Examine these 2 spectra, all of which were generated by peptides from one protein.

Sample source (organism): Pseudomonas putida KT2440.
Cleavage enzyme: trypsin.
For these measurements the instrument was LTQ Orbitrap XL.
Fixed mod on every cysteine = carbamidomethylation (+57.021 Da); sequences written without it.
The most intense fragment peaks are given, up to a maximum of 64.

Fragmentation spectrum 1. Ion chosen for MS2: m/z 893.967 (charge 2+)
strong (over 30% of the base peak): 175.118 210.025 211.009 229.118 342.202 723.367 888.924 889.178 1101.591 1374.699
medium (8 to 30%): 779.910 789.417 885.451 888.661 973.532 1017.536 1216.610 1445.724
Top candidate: DLLAGTDGAAIEQQTKR [99%]
Peak labels: 229.118 (b(2)), 1374.699 (y(13)), 342.202 (b(3)), 1101.591 (y(10)), 175.118 (y(1)), 723.367 (y(14)^2), 1445.724 (y(14)), 973.532 (y(8)), 1216.610 (y(11)), 779.910 (y(15)^2), 789.417 (y(6)), 885.451 (parent-NH3^2)

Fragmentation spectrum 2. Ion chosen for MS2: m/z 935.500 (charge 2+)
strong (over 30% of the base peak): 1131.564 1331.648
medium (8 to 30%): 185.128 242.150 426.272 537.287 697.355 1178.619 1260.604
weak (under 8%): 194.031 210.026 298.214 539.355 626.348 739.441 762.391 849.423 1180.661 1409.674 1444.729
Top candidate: ALLQIAEPGQSPQPHQR [99%]
Peak labels: 1131.564 (y(10)), 1331.648 (y(12)), 426.272 (b(4)), 242.150 (int(LQ)), 1260.604 (y(11)), 537.287 (y(4)), 185.128 (b(2)), 1444.729 (y(13)), 298.214 (b(3)), 539.355 (b(5)), 762.391 (y(6)), 739.441 (b(7)), 849.423 (y(7))

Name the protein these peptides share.
Chaperone protein HscA homolog (hscA, Q88PK4).

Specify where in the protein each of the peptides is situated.
ALLQIAEPGQSPQPHQR (2-18), DLLAGTDGAAIEQQTKR (573-589).

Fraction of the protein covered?
5%, that is 34 of 620 residues.